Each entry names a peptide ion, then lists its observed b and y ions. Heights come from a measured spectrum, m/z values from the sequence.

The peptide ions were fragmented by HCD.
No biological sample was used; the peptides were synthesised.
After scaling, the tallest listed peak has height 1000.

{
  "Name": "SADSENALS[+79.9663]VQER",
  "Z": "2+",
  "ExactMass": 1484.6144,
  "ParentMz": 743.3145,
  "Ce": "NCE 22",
  "mzs": [159.076, 175.119, 274.103, 304.162, 361.135, 432.220, 490.178, 531.289, 604.221, 606.766, 664.280, 675.258, 698.287, 788.342, 811.371, 882.408, 996.451, 1125.494, 1212.526],
  "intensities": [110, 190, 230, 230, 130, 660, 240, 210, 170, 170, 160, 290, 1000, 300, 440, 460, 600, 130, 140],
  "annotation": ["b2", "y1", "b3", "y2", "b4", "y3", "b5", "y4", "b6", "y10²⁺", "y11²⁺", "b7", "y5", "b8", "y6", "y7", "y8", "y9", "y10"]
}

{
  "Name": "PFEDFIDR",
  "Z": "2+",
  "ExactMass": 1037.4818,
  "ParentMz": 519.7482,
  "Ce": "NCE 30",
  "mzs": [175.119, 245.128, 290.146, 374.171, 403.230, 489.198, 550.298, 665.325, 794.368, 941.436],
  "intensities": [250, 300, 40, 110, 50, 60, 270, 330, 960, 1000],
  "annotation": ["y1", "b2", "y2", "b3", "y3", "b4", "y4", "y5", "y6", "y7"]
}

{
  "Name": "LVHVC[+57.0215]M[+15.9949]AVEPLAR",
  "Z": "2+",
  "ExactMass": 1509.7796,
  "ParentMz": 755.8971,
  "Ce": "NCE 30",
  "mzs": [175.119, 350.219, 449.287, 456.293, 585.336, 609.318, 649.821, 684.404, 699.355, 755.441, 902.476, 926.459, 1055.501, 1062.507, 1161.575],
  "intensities": [220, 780, 210, 300, 120, 70, 1000, 90, 90, 580, 80, 30, 70, 480, 250],
  "annotation": ["y1", "b3", "b4", "y4", "y5", "b5", "y11²⁺", "y6", "y12²⁺", "y7", "y8", "b8", "b9", "y9", "y10"]
}

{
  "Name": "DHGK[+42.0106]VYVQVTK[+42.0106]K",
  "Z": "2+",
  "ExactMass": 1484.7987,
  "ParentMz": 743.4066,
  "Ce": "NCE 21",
  "mzs": [147.113, 253.093, 317.218, 418.266, 480.220, 517.334, 579.289, 645.393, 685.893, 742.352, 841.420, 907.525, 969.479, 1006.593, 1068.547, 1169.595, 1233.720],
  "intensities": [200, 1000, 210, 290, 470, 60, 550, 290, 340, 200, 110, 540, 120, 480, 270, 100, 770],
  "annotation": ["y1", "b2", "y2", "y3", "b4", "y4", "b5", "y5", "y11²⁺", "b6", "b7", "y7", "b8", "y8", "b9", "b10", "y10"]
}

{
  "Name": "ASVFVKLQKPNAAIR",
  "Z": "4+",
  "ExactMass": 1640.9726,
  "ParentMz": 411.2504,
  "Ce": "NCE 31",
  "mzs": [159.076, 175.119, 257.161, 288.203, 321.190, 359.240, 380.240, 385.238, 413.263, 430.277, 449.267, 462.286, 489.961, 495.308, 505.809, 524.319, 544.320, 569.856, 619.391, 641.373, 642.377, 692.925, 769.468, 897.526, 1010.611, 1138.705],
  "intensities": [190, 260, 20, 50, 260, 60, 260, 160, 170, 120, 90, 700, 20, 300, 450, 230, 160, 1000, 370, 930, 280, 440, 220, 150, 120, 20],
  "annotation": ["b2", "y1", "y7³⁺", "y2", "y6²⁺", "y3", "y10³⁺", "y7²⁺", "y11³⁺", "y4", "y8²⁺", "y12³⁺", "b14³⁺", "y13³⁺", "y9²⁺", "y14³⁺", "y5", "y10²⁺", "y11²⁺", "y6", "b12²⁺", "y12²⁺", "y7", "y8", "y9", "y10"]
}

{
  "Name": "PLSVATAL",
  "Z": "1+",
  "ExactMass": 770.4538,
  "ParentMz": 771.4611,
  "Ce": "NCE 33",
  "mzs": [203.139, 211.144, 298.176, 304.187, 397.245, 468.282, 474.292, 569.329, 640.366],
  "intensities": [60, 190, 1000, 30, 470, 320, 20, 80, 40],
  "annotation": ["y2", "b2", "b3", "y3", "b4", "b5", "y5", "b6", "b7"]
}

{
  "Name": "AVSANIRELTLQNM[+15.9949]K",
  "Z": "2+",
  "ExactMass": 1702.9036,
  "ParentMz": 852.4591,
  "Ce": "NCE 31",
  "mzs": [147.113, 171.113, 258.145, 294.148, 408.191, 536.250, 649.334, 712.410, 750.381, 767.406, 779.406, 841.453, 954.537, 1055.584, 1148.609, 1168.668, 1296.727, 1410.770],
  "intensities": [300, 300, 200, 400, 500, 300, 200, 200, 200, 300, 100, 200, 600, 500, 100, 800, 1000, 500],
  "annotation": ["y1", "b2", "b3", "y2", "y3", "y4", "y5", "b7", "y6", "y13²⁺", "b14²⁺", "b8", "b9", "b10", "y9", "b11", "b12", "b13"]
}

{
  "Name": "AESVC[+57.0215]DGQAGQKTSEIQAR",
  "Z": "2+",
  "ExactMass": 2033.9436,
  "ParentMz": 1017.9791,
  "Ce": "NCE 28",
  "mzs": [662.245, 687.360, 804.421, 824.889, 917.939, 1117.596, 1188.633, 1373.713],
  "intensities": [333, 1000, 333, 667, 1000, 667, 333, 667],
  "annotation": ["b6", "y13²⁺", "y7", "y15²⁺", "y17²⁺", "y10", "y11", "y13"]
}

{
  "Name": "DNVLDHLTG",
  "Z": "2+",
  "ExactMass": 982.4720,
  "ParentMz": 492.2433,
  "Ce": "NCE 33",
  "mzs": [177.087, 230.077, 329.146, 427.230, 542.257, 655.341, 694.315, 754.409, 807.400],
  "intensities": [140, 1000, 170, 90, 240, 320, 70, 140, 30],
  "annotation": ["y2", "b2", "b3", "y4", "y5", "y6", "b6", "y7", "b7"]
}